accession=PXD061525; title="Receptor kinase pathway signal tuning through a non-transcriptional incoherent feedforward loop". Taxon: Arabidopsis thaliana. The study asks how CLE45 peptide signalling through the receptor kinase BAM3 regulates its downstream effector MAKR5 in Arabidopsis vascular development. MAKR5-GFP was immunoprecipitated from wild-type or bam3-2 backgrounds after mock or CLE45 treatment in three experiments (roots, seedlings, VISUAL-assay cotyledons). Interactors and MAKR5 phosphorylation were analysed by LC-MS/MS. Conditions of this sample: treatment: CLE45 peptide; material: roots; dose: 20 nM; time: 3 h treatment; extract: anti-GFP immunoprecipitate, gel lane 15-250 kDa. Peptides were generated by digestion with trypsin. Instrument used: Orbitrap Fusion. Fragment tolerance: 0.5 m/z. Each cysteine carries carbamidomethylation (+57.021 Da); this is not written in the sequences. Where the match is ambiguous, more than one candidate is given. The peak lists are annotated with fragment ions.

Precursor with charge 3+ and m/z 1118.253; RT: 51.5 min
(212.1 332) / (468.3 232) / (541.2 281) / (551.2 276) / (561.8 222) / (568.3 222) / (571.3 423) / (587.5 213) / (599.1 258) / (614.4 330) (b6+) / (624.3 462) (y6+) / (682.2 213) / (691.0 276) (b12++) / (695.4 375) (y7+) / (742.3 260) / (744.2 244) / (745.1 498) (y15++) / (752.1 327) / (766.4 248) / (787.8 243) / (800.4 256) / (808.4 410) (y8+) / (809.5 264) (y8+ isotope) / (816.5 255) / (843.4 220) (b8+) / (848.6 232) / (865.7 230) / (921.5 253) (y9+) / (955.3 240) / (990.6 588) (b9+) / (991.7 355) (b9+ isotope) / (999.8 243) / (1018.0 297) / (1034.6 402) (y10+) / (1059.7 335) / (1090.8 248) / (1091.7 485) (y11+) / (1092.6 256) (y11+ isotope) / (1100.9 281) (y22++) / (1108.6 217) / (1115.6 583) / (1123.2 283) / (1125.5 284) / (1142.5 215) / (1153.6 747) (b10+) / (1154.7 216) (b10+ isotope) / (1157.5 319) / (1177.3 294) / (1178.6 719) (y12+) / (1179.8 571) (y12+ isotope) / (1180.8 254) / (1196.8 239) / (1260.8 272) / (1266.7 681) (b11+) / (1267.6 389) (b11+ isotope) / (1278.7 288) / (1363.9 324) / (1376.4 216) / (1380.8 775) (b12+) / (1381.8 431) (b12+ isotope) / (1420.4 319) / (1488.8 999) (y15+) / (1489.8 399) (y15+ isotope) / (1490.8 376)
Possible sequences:
1. KTAELATQFYINPATSQPNVSGLILAGSADFK: 0.90
Modified residues: none
Elemental formula: C151H238N38O48
Monoisotopic mass: 3351.7351 Da
Explained intensity: 51%
Precursor neutral mass: 3351.737 Da
Order not shown by the fragments: K1-A6, T7-Q8, P13-Q17, P18-V20, G27-K32